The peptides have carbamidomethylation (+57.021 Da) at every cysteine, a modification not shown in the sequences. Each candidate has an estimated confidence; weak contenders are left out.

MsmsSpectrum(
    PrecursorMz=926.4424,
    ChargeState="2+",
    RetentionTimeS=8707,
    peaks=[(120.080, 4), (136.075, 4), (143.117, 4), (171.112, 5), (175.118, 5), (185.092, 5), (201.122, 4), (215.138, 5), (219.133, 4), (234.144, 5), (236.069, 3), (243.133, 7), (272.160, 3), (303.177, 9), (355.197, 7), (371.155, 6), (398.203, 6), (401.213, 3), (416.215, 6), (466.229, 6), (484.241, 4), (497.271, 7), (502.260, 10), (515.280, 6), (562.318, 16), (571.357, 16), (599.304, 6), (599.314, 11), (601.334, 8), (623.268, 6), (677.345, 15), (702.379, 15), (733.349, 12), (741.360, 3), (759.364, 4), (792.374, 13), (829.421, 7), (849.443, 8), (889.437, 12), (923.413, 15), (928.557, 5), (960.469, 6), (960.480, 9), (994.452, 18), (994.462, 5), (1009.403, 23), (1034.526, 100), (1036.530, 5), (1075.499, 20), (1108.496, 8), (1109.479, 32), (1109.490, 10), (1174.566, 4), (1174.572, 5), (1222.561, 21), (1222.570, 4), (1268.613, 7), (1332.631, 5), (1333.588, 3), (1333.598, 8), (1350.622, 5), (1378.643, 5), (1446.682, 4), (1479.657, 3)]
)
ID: GLTTEQLDAMDN(+0.98)SQLSK (0.90)
Modified residues: deamidation on N12 | Elemental formula: C75H126N20O32S | Theoretical neutral mass: 1850.8568 Da | Matched intensity: 30% | Backbone bonds with an ion: 12 of 16 | Neutral mass: 1850.870 Da | Stretches of unproven order: G1-L2, S13-L15, S16-K17
Fragment matches: a2 (143.117), b2 (171.112), y2 (234.144), b3 (272.160), b4-H2O (355.197), int SQLS (416.215), b5-H2O (484.241), y5 (562.318), y6 (677.345), y7 (792.374), y8 (923.413), y9 (994.452), y10 (1109.479), y11 (1222.561), y12-NH3 (1333.598), y12 (1350.622), y13 (1479.657)

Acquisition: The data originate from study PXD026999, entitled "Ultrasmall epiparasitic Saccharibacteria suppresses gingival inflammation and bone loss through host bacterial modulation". Sample organism: Schaalia odontolytica. Conditions of this sample: material: cell wall; medium: brain heart infusion (BHI) broth; time: 24 h growth; extract: mutanolysin-released cell wall proteins. The protease used was trypsin. Instrument used: Orbitrap Fusion.